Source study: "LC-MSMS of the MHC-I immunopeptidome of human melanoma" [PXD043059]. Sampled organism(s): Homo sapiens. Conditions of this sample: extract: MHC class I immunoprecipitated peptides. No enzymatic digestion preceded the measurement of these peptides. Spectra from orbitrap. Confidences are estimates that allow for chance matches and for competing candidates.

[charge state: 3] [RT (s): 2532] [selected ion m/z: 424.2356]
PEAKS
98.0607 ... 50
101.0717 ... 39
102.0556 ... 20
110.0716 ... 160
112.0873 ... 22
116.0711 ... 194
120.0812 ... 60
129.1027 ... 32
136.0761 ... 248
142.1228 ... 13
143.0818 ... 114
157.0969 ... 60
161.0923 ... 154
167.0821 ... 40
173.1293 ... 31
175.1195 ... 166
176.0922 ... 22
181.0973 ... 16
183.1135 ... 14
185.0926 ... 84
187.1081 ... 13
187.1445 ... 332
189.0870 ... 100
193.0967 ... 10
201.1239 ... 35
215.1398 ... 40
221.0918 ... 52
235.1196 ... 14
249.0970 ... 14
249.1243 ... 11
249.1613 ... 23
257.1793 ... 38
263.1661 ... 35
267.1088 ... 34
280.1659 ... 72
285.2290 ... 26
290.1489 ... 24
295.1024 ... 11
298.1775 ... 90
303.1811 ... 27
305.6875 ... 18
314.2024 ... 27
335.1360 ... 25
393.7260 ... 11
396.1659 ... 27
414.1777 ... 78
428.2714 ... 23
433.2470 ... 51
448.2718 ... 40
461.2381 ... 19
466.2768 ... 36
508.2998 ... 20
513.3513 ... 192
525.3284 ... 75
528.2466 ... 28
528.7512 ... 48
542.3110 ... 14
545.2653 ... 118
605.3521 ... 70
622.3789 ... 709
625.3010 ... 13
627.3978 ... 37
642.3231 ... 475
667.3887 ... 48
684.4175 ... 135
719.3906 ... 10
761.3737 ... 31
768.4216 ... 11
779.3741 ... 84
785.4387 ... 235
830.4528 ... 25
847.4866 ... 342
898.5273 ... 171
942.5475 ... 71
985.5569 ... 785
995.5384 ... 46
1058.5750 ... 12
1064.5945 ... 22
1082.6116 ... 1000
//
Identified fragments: 175.1195: y1 +R, 428.2714: y3 +PR, 525.3284: y4 +P, 263.1661: y4(2+), 622.3789: y5 +P, 785.4387: y6 +Y, 898.5273: y7 +L, 985.5569: y8 +S, 1082.6116: y9 +P, 189.0870: b2 +ST, 508.2998: y4-NH3, 605.3521: y5-NH3, 303.1811: y5-NH3(2+), 768.4216: y6-NH3, 1064.5945: y9-H2O, 161.0923: a2, 157.0969: internal PS-CO, 167.0821: internal PS-H2O, 173.1293: internal SL-CO, 183.1135: internal SL-H2O, 185.0926: internal PS, 201.1239: internal SL, 280.1659: internal PSL-H2O, 298.1775: internal PSL, 461.2381: internal PSLY, 112.0873: imm. R-NH3, 136.0761: imm. Y
Leading candidate: STPSLYPPPRR (prob. 0.99)
Molecular formula: C57H91N17O16; Mass error: +1.6 ppm; Bonds covered: 8 of 10; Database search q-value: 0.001; Species: Homo sapiens; Precursor neutral mass: 1269.685 Da; Residues the ladder does not order: S1-T2, P9-R10